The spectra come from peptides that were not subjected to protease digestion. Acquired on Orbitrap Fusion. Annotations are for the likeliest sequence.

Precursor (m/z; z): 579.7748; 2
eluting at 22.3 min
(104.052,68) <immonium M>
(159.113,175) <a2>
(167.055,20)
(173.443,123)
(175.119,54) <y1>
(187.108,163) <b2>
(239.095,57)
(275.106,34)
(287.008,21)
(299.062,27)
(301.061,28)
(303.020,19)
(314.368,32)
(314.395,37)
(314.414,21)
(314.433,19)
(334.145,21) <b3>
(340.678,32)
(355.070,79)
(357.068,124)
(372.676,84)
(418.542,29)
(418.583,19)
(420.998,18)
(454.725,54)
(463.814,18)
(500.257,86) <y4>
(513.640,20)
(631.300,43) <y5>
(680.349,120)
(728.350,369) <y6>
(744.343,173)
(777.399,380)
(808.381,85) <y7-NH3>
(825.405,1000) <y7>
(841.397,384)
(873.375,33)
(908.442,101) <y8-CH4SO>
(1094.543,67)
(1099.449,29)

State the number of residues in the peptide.
Length: 10 residues.

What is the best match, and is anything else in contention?
#1 SVM(ox)PPMSTHR (very strong, 99%)